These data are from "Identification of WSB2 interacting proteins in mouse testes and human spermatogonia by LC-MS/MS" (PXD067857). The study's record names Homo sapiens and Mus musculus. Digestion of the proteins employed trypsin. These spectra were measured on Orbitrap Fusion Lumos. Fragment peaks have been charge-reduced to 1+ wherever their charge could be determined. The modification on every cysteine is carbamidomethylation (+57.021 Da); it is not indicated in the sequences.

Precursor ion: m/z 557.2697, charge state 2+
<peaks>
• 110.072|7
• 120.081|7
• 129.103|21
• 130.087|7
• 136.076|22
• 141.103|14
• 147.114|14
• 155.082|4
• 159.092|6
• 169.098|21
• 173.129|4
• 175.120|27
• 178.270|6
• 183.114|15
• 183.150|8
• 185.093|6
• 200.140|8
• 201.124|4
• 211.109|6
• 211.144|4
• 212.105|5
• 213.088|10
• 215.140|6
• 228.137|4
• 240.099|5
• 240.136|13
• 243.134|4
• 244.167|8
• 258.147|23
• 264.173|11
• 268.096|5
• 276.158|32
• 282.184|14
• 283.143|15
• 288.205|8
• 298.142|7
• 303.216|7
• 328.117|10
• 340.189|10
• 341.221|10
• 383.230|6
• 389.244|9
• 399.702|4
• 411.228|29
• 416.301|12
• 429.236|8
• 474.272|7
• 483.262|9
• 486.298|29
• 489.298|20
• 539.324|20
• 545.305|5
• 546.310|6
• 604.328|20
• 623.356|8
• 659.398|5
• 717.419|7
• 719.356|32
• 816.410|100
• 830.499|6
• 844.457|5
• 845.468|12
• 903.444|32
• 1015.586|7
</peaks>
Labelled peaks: 175.120 = y1, 303.216 = y2, 489.298 = y3, 604.328 = y4, 719.356 = y5, 816.410 = y6, 903.444 = y7, 211.109 = b2, 298.142 = b3, 399.702 = y6-H2O++, 183.114 = a2, 328.117 = PDD internal, 159.092 = immonium W
Candidate: [Gln->pyro-Glu]-QVSPDDWKR
Estimated confidence: 0.99
PTMs: cyclisation to pyroglutamate on the N-terminus; Calculated mass: 1112.5251 Da; Bonds covered: 7 of 8; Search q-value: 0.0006; Measured neutral mass: 1112.525 Da; Residues the ladder does not order: Q1-V2